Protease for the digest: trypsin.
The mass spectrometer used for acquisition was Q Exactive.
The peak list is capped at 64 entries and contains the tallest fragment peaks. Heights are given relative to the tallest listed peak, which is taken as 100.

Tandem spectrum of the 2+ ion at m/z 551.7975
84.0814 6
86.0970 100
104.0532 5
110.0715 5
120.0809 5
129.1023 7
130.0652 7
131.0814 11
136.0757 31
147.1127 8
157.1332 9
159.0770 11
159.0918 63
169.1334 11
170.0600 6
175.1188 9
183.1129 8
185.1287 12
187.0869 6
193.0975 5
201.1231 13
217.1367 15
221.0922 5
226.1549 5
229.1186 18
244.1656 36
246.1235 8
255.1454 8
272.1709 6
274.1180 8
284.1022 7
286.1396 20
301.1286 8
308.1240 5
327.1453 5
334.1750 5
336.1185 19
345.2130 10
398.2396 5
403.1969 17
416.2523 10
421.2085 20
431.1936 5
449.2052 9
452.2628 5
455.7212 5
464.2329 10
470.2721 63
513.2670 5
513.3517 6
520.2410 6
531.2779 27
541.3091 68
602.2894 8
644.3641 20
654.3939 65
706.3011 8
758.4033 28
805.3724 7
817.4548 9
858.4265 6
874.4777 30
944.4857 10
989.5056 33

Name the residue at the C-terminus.
Arginine (R)

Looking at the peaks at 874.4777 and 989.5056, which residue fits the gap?
Gap of 115.0279 observed, consistent with residue mass 115.0269 for aspartate (D).

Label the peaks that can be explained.
175.12 → y1
272.17 → y2
470.27 → y4
541.31 → y5
654.39 → y6
817.45 → y7
874.48 → y8
989.51 → y9
229.12 → b2
286.14 → b3
449.21 → b4
255.15 → y2-NH3
452.26 → y4-H2O
431.19 → b4-H2O
201.12 → a2
421.21 → a4
157.13 → int. LA-CO
185.13 → int. LA
193.10 → int. GY-CO
221.09 → int. GY
334.18 → int. GYL
336.12 → int. DGY
86.10 → imm. L/I
136.08 → imm. Y

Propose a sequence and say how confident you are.
LDGYLAPTPR
Posterior probability: 99%
Other possibilities: n/a

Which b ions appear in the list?
b2, b3 and b4.

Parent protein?
TonB-dependent siderophore receptor (EHO51_06530, A0A3G8M374, Methylocystis rosea), residues 445 to 454 (not unique: other genes encoding it, 1).

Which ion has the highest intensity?
m/z 86.0970 is labelled imm. L/I, which refers to the immonium ion of leucine or isoleucine.

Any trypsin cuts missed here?
None.